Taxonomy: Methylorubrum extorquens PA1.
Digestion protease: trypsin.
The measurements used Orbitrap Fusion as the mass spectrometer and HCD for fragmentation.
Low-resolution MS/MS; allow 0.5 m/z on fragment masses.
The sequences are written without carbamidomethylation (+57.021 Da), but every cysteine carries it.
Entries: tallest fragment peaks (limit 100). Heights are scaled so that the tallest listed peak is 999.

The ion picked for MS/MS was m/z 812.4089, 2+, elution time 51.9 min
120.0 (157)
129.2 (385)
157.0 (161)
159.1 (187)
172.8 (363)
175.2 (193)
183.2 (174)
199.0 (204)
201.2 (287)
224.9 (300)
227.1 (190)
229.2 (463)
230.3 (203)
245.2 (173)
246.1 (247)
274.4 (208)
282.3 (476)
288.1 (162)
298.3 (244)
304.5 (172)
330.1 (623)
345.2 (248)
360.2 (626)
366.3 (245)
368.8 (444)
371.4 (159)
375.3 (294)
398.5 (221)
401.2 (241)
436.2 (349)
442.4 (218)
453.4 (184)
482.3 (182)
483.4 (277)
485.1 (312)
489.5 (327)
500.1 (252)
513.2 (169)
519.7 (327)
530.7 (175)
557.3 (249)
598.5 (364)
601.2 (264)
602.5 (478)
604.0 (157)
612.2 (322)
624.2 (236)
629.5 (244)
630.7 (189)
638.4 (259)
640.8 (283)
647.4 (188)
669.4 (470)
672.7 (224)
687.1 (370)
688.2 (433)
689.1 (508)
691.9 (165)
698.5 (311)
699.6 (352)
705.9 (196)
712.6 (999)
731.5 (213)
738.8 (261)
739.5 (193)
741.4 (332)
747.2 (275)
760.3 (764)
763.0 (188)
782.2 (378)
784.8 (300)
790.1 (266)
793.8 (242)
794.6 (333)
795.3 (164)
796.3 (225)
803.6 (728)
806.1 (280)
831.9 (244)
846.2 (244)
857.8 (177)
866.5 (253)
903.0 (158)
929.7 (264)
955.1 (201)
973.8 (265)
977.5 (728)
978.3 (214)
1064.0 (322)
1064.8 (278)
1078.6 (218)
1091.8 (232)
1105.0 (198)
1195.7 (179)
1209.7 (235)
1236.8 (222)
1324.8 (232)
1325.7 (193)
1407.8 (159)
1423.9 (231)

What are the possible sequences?
VTVEMSPYDLEKGR (prob. 99%)

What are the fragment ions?
712.6 -> y12 2+, 803.6 -> precursor-H2O 2+, 977.5 -> y8, 360.2 -> y3, 602.5 -> y5, 282.3 -> b3-H2O, 598.5 -> y10 2+, 489.5 -> y4 or y8 2+, 201.2 -> b2, 629.5 -> b6-H2O, 401.2 -> a4, 1324.8 -> y11, 1423.9 -> y12, 978.3 -> y8 M+1, 1325.7 -> y11 M+1, 175.2 -> y1, 647.4 -> b6, 763.0 -> y13 2+, 1195.7 -> y10, 183.2 -> b2-H2O

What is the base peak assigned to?
At m/z 712.6 the ion is y12 2+, which denotes the last 12 residues (VEMSPYDLEKGR), charge 2+.